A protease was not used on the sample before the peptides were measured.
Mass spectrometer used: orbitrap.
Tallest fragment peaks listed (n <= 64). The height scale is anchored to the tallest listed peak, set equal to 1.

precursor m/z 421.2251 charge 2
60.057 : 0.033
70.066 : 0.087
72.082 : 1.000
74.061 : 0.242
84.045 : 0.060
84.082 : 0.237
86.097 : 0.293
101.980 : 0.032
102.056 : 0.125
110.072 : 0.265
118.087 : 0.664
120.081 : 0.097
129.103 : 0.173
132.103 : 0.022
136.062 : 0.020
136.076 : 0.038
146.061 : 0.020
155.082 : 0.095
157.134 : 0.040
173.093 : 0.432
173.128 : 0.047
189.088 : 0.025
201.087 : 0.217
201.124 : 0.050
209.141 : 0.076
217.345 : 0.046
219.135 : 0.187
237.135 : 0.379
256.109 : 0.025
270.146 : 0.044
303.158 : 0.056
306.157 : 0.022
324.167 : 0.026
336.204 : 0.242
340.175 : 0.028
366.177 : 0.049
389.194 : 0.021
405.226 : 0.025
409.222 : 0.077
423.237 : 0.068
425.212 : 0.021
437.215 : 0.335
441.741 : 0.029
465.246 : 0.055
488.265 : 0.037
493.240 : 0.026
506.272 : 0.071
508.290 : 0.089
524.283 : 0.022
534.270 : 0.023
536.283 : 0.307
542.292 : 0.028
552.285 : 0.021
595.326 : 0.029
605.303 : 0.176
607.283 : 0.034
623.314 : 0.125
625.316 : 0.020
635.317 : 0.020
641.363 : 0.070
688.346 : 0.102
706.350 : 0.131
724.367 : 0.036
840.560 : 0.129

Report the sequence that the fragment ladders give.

The precursor's neutral mass is 840.436 Da, given m/z 421.2251 and charge 2+.

Beginning at water plus a proton (19.018), read the y ions from the C-terminus:
y1 118.087: +99.069 = V
y2 219.135: +101.048 = T
y? 542.292: +323.157 = perhaps H + W (order unknown)
y? 641.363: +99.071 = V
What is left from the last y ion to MH+: 200.08 = perhaps A + E, or C + P (order unknown)

b series from the N-terminal end, starting value H+ (1.007):
b2 201.087: +200.080 = perhaps A + E, or C + P (order unknown)
b4 437.215: +236.128 = perhaps H + V (order unknown)
b5 536.283: +99.068 = V
b6 623.314: +87.031 = S
b7 724.367: +101.053 = T
Last b ion to MH+ minus water: 99.07 = V

The complement of y 542.292 lies 137.06 from b 437.215: H

These singly charged ions give only part of the sequence: [gap 200.080]VHVSTV.

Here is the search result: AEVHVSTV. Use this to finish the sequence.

AE weighs 200.080, for the gap of 200.080.
The whole peptide comes to 840.434 Da, against 840.436 measured.

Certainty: high
Fragment annotation:
| m/z | ion |
|---|---|
| 72.08 | Imm-V |
| 74.06 | Imm-T |
| 84.05 | Imm-E-H2O |
| 102.06 | Imm-E |
| 110.07 | Imm-H |
| 118.09 | y1 |
| 173.09 | a2 |
| 189.09 | internal ST |
| 201.09 | b2 |
| 201.12 | y2-H2O |
| 209.14 | internal VH-CO |
| 219.14 | y2 |
| 237.14 | internal VH |
| 303.16 | b6-H2O 2+ |
| 306.16 | internal HVS-H2O |
| 324.17 | internal HVS |
| 336.20 | internal VHV |
| 366.18 | internal EVH |
| 409.22 | a4 |
| 423.24 | internal VHVS |
| 425.21 | internal HVST |
| 437.22 | b4 |
| 465.25 | internal EVHV |
| 508.29 | a5 |
| 524.28 | y5-H2O |
| 536.28 | b5 |
| 542.29 | y5 |
| 605.30 | b6-H2O |
| 623.31 | b6 |
| 641.36 | y6 |
| 706.35 | b7-H2O |
| 724.37 | b7 |